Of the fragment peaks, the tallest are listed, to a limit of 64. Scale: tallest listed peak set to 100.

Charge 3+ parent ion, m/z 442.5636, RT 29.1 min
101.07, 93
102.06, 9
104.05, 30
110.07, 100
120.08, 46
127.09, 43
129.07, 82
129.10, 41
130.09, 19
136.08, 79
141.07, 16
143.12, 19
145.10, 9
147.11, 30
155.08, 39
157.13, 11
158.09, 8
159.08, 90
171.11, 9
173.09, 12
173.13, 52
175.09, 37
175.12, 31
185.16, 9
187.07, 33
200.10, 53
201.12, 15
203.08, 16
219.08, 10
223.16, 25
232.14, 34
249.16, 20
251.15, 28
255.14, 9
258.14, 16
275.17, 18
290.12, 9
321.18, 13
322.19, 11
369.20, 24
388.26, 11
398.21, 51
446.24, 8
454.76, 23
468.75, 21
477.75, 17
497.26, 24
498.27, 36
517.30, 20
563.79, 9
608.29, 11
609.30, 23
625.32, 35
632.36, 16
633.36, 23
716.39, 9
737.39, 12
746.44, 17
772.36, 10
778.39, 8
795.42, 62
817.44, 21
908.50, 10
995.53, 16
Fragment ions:
  101.07 a2
  104.05 M immonium
  110.07 H immonium
  129.07 b2
  143.12 internal-LG-CO
  158.09 y1-NH3
  171.11 internal-LG
  173.13 internal-SL-CO
  175.09 internal-AM-CO
  175.12 y1
  200.10 b3
  201.12 internal-SL
  203.08 internal-AM
  219.08 internal-MS
  232.14 y2
  258.14 internal-SLG
  290.12 internal-AMS
  369.20 y3
  398.21 y7(2+)
  454.76 y8(2+)
  497.26 y4
  498.27 y9(2+)
  563.79 y10(2+)
  608.29 y5-NH3
  625.32 y5
  778.39 y7-NH3
  795.42 y7
  908.50 y8
  995.53 y9
Interpretation: GAAMSLGLQQHGR - firm, 99%
Molecular formula: C54H92N20O17S
Calculated monoisotopic mass: 1324.6670 Da
Cleavages seen: 10 of 12
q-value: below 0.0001
Order not fixed by the main ion series: G1-A2, G7-L8

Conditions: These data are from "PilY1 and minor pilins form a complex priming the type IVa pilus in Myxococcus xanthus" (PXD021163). The specimen is from Myxococcus xanthus DK 1622. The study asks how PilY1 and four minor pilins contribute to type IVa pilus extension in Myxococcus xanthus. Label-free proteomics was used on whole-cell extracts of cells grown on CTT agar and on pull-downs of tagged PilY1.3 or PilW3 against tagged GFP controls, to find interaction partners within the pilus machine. Sample conditions: strain: DK1622 derivative. Protease used: trypsin. MS instrument: Q Exactive.